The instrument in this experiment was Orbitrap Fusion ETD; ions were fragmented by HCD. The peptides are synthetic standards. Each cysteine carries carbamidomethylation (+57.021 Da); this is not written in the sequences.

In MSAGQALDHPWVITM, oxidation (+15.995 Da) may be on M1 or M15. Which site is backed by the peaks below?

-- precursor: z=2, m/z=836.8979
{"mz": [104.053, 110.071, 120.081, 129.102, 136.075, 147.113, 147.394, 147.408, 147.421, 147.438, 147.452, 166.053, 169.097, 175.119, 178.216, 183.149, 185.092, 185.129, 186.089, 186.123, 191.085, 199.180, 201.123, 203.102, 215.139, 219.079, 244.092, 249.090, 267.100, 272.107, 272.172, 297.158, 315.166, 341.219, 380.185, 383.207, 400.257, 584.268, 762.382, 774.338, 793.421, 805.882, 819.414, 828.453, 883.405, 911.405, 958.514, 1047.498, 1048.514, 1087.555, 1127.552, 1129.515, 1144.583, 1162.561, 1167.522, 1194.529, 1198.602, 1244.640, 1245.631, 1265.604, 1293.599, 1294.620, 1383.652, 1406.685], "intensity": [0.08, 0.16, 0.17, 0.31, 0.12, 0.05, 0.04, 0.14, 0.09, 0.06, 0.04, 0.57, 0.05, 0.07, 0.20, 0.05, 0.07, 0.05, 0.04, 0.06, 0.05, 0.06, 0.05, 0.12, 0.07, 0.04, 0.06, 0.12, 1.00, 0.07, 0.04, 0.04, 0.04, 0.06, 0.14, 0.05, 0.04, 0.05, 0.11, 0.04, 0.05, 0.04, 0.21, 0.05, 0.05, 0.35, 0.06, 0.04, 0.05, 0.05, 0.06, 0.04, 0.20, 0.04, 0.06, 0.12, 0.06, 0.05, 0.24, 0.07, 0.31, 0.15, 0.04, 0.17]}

Fits M15, not M1: y1 at 166.053, y2 at 267.100 and b9 at 911.405. The answer is M15, corresponding to MSAGQALDHPWVITM[Oxidation].

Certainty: 99%
Peak annotations: 104.053 -> imm. M; 110.071 -> imm. H; 166.053 -> y1; 185.129 -> internal-AL; 186.089 -> internal-GQ; 191.085 -> a2; 203.102 -> y2-CH4SO; 215.139 -> internal-IT; 219.079 -> b2; 249.090 -> y2-H2O; 267.100 -> y2; 272.107 -> b3-H2O; 380.185 -> y3; 383.207 -> internal-PWV; 762.382 -> y6; 774.338 -> b8; 883.405 -> a9; 911.405 -> b9; 1127.552 -> y9; 1194.529 -> b11; 1265.604 -> a12; 1293.599 -> b12; 1294.620 -> b12 isotope; 1406.685 -> b13